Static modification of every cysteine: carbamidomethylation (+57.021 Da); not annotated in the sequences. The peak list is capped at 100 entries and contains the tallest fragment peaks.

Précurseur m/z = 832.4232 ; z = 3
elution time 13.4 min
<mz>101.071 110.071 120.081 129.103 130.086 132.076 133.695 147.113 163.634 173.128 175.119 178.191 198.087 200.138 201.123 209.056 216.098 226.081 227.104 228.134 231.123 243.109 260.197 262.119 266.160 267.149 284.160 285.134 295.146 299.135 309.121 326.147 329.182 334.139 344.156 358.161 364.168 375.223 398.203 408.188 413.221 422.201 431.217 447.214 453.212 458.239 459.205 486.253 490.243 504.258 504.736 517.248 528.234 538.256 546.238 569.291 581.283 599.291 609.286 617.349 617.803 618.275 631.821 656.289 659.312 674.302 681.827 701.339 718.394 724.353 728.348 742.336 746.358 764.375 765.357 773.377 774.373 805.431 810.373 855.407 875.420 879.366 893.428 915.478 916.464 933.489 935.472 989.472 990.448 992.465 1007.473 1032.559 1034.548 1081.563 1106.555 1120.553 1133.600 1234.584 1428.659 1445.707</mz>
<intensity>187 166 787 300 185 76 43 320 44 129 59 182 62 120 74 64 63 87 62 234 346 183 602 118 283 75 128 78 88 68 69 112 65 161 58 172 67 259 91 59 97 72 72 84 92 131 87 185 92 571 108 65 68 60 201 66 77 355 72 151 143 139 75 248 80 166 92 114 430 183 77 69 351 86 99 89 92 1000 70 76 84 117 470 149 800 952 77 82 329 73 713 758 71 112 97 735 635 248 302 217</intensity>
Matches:
1. KHFGEFFNLNQTVQSTIEDIK (confidence 99%)
Calculated monoisotopic mass: 2494.2492 Da; Precursor error: -0.6 ppm; Explained intensity: 76%; Cleavages seen: 17 of 20; Neutral mass: 2494.248 Da; Residues the ladder does not order: K1-H2, F3-E5
Annotation: y1+ +K 147.11 | y2+ +I 260.20 | y3+ +D 375.22 | y4+ +E 504.26 | y5+ +I 617.35 | y6+ +T 718.39 | y7+ +S 805.43 | y8+ +Q 933.49 | y9+ +V 1032.56 | y10+ +T 1133.60 | b2+ +KH 266.16 | b5+ +FGE 599.29 | b6+ +F 746.36 | b7+ +F 893.43 | b7++ 447.21 | b8+ +N 1007.47 | b9+ +L 1120.55 | b10+ +N 1234.58 | b10++ 617.80 | b11++ +Q 681.83 | y1-H2O+ 129.10 | y1-NH3+ 130.09 | y4-H2O+ 486.25 | y8-H2O+ 915.48 | y8-NH3+ 916.46 | y8-H2O++ 458.24 | y19-H2O++ 1106.56 | b5-H2O+ 581.28 | b6-H2O+ 728.35 | b7-H2O+ 875.42 | b8-H2O+ 989.47 | b8-NH3+ 990.45 | b10-NH3++ 609.29 | b12-H2O+ 1445.71 | b13-NH3++ 773.38 | int(TV-CO) 173.13 | int(QS-H2O) 198.09 | int(NL-CO) 200.14 | int(TV) 201.12 | int(QS) 216.10 | int(NL) 228.13 | int(NQ) 243.11 | int(FN) 262.12 | int(FF-CO) 267.15 | int(HF) 285.13 | int(FF) 295.15 | int(NQT-H2O) 326.15 | int(QTV) 329.18 | int(FGE) 334.14 | int(NQT) 344.16 | int(IED) 358.16 | int(TIED) 459.21 | immonium Q 101.07 | immonium H 110.07 | immonium F 120.08

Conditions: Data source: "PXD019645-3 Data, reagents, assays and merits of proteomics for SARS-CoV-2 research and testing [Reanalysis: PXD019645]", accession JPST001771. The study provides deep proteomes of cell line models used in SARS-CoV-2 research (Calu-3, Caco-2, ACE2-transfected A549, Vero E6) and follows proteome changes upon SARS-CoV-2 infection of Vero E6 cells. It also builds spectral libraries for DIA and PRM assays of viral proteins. Conditions of this sample: material: cells. Proteins were proteolysed with trypsin. The peptides were measured on Orbitrap Fusion Lumos.